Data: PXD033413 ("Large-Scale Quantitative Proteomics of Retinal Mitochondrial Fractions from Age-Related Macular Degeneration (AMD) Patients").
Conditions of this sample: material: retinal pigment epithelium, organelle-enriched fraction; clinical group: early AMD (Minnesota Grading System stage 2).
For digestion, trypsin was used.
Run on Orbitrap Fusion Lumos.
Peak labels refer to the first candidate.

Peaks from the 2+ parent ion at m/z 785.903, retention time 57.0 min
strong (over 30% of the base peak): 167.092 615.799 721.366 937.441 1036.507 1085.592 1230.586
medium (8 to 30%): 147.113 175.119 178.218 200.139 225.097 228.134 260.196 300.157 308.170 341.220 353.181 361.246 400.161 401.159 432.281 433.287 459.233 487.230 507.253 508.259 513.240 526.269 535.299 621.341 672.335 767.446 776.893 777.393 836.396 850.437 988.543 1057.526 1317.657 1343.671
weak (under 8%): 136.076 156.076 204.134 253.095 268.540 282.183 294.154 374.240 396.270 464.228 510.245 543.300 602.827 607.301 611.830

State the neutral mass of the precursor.
The m/z less the proton mass (1.00728), all multiplied by 2, is 1569.791 Da.

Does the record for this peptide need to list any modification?
Yes. Reportable: carbamidomethylation on H4.

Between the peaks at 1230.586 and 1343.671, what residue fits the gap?
Gap: 113.085 | Match: leucine or isoleucine (L/I) | Residue mass: 113.084

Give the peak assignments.
y1+ at 175.119, a2+ at 200.139, b2+ at 228.134, int. H(+57.02)V at 294.154, int. LH(+57.02) at 308.170, b3+ at 341.220, y4+ at 464.228, y10-NH3++ at 510.245, b4+ at 535.299, y11++ at 615.799, y12++ at 672.335, y7+ at 721.366, precursor-H2O++ at 776.893, precursor-NH3++ at 777.393, y8+ at 836.396, b7+ at 850.437, y9+ at 937.441, y10+ at 1036.507, y11+ at 1230.586, y12+ at 1343.671

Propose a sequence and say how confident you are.
NLLH(+57.02)VTDTGVGMTR
Confidence: probable, 90%

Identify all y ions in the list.
y1, y4, y7, y8, y9, y10, y11 and y12.

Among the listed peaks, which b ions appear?
b2, b3, b4 and b7.